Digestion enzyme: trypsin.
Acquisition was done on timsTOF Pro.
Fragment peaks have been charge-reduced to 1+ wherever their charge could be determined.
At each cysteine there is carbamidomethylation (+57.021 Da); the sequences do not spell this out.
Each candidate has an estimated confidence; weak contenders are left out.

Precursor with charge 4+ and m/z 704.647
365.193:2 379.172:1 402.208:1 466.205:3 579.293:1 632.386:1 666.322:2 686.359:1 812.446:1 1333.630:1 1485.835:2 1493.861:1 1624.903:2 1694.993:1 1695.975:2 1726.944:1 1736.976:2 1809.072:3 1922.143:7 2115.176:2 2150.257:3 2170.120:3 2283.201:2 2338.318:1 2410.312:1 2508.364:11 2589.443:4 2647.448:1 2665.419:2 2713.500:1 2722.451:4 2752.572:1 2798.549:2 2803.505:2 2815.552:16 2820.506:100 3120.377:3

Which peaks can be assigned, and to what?
379.172: y3 +GM[Oxidation]R
466.205: y4 +S
579.293: y5 +L
666.322: y6 +S
812.446: y14(2+)
1736.976: y15 +L
2338.318: y21
365.193: b3 +NIH
1485.835: b13
1695.975: b15 +PI
1809.072: b16 +I
1922.143: b17 +L
2150.257: b19 +LD
402.208: y4-64
2815.552: precursor

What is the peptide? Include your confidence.
NIHIFGLANVLHRPIILLDSLSGM[Oxidation]R
Assignment confidence: 99%
Other possibilities: nothing close

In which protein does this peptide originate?
Deubiquitinating protein VCPIP1 (Vcpip1, Q8CDG3), residues 288 to 312.